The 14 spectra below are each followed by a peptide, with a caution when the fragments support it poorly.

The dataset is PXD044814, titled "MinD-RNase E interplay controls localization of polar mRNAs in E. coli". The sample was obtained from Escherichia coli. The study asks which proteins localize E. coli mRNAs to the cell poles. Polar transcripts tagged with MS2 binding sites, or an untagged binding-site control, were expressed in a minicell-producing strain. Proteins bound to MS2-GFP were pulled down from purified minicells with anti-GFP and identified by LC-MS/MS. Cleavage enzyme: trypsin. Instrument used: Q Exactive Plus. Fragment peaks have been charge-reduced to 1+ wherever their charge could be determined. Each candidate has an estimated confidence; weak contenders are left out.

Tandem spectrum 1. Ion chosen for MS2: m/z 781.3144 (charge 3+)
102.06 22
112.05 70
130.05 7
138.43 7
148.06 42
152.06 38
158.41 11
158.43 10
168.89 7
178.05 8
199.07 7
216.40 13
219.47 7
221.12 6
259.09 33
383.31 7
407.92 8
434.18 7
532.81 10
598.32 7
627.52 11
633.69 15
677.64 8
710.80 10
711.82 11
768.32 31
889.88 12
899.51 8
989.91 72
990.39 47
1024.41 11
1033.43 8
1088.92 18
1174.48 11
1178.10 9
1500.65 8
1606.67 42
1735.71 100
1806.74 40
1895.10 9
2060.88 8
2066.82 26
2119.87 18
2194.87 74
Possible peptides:
- ERRDDFANETADDAEAGDSEE (prob. 90%)
Assignments: [(148.06, "y(1)"), (710.80, "b(12)++"), (768.32, "b(13)++"), (1606.67, "b(14)"), (1735.71, "b(15)"), (1806.74, "b(16)"), (989.91, "b(18)++"), (1033.43, "b(19)++"), (2194.87, "b(20)"), (130.05, "y(1)-H2O"), (259.09, "y(2)-H2O"), (1024.41, "b(19)-H2O++"), (1088.92, "b(20)-H2O++"), (102.06, "a(1)")]

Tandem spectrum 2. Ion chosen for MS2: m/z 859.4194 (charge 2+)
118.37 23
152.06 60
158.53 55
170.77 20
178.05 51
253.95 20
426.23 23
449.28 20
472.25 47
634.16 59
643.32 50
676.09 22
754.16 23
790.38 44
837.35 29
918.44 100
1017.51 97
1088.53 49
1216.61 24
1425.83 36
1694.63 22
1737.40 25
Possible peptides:
- LGEAMQAVQFGNPAER (prob. 90%)
Assignments: [(472.25, "y(4)"), (643.32, "y(6)"), (790.38, "y(7)"), (918.44, "y(8)"), (1017.51, "y(9)"), (1088.53, "y(10)"), (1216.61, "y(11)")]

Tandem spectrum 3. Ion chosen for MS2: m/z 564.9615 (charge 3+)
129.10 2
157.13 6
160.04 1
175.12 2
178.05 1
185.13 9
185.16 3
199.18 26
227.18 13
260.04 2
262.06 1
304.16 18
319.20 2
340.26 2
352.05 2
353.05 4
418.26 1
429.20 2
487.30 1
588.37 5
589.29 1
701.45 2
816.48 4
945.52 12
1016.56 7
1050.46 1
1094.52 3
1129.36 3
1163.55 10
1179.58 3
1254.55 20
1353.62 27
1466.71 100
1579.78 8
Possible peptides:
- LILVC[Carbamidomethyl]GRYEGIDER (prob. 99%)
Assignments: [(175.12, "y(1)"), (304.16, "y(2)"), (589.29, "y(5)"), (1094.52, "y(9)"), (1254.55, "y(10)"), (1353.62, "y(11)"), (1466.71, "y(12)"), (1579.78, "y(13)"), (227.18, "b(2)"), (340.26, "b(3)"), (199.18, "a(2)")]

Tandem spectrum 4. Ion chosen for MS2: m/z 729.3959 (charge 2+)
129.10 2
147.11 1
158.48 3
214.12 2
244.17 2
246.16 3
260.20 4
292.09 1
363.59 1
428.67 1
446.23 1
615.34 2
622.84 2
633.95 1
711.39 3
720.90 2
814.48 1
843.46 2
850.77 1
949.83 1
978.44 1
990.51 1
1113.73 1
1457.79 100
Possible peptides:
- VNASTLKEPEEIK (prob. 90%)
Assignments: [(147.11, "y(1)"), (260.20, "y(2)"), (615.34, "y(5)"), (622.84, "y(11)++"), (214.12, "b(2)"), (843.46, "b(8)"), (129.10, "y(1)-H2O"), (1457.79, "prec")]

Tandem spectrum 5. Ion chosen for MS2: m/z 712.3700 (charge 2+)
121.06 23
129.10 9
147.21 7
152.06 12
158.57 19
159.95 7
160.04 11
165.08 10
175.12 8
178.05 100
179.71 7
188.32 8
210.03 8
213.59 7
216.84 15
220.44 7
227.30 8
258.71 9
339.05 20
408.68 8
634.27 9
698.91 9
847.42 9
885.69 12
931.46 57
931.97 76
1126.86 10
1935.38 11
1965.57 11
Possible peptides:
- KLYSQSWDAGLR (prob. 60%)
- other (prob. 40%)
Assignments: [(175.12, "y(1)")]

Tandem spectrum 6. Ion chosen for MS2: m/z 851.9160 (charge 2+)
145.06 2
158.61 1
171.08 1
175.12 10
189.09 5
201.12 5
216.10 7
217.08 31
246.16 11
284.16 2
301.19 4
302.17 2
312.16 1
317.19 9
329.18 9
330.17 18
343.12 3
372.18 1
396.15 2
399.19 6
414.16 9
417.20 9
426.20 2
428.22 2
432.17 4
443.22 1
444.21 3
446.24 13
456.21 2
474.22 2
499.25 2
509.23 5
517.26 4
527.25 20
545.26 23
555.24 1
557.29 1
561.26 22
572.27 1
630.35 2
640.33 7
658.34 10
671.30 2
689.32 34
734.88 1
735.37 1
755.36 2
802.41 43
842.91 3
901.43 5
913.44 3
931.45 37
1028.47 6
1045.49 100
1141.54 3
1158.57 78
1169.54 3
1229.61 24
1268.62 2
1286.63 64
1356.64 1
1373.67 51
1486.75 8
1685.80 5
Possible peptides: unassigned

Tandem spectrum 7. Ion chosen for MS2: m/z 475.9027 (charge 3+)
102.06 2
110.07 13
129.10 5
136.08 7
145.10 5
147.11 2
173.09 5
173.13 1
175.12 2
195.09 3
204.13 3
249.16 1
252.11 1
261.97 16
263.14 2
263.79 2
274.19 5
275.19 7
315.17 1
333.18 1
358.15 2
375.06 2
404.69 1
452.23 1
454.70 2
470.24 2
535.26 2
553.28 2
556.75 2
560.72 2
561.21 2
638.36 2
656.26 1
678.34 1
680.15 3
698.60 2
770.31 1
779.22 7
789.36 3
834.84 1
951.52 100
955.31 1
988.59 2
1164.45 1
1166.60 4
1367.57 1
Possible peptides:
- GAEVEM[Oxidation]LSADFLK (prob. 30%)
- other (prob. 70%)
Assignments: [(147.11, "y(1)"), (204.13, "y(3)++"), (535.26, "y(9)++"), (129.10, "y(1)-H2O"), (102.06, "imm. E")]

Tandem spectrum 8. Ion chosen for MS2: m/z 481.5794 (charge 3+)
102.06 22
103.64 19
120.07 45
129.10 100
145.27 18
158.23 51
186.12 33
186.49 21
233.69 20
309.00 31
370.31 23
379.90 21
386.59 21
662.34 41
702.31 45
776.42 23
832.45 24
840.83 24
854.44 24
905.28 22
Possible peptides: unidentified

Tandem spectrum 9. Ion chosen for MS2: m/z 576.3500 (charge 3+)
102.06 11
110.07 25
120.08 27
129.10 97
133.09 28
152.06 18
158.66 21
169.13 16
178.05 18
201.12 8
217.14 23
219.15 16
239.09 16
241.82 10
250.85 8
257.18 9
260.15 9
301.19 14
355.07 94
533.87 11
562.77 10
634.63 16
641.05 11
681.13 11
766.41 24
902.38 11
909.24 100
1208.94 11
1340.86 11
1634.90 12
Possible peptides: no reliable match

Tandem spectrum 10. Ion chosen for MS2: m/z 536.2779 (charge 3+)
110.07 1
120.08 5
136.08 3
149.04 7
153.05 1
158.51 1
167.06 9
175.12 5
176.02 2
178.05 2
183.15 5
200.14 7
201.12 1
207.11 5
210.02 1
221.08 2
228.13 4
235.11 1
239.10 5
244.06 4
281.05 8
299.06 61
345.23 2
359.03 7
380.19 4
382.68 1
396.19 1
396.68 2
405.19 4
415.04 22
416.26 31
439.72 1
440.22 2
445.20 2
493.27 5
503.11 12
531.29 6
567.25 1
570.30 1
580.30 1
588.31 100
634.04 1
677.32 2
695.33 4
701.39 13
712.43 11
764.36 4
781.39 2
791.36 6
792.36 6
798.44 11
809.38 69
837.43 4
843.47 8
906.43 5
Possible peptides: unknown

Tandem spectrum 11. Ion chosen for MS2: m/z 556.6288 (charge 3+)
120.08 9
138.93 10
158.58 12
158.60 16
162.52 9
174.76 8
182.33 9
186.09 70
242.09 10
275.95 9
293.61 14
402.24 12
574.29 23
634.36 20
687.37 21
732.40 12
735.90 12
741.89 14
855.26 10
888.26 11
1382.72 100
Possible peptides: unidentified

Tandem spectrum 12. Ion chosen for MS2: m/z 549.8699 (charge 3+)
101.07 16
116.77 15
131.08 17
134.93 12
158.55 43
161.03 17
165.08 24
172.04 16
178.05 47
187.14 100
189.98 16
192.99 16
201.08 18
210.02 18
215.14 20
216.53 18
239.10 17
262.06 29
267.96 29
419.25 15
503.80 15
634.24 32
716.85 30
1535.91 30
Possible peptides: not identified

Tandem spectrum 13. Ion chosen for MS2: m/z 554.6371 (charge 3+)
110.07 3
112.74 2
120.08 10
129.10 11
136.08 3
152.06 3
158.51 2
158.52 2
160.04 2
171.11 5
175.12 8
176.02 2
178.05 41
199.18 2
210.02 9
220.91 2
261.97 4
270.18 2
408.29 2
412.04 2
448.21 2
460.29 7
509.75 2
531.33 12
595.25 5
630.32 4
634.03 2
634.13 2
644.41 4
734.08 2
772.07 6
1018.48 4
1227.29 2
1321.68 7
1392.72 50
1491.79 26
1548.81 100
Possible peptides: no reliable match

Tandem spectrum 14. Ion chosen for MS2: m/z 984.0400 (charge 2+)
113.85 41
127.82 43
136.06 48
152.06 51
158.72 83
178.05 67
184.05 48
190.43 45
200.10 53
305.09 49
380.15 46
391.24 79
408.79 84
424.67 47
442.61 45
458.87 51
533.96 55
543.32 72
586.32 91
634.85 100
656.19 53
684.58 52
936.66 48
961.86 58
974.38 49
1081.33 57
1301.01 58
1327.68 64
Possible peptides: no confident match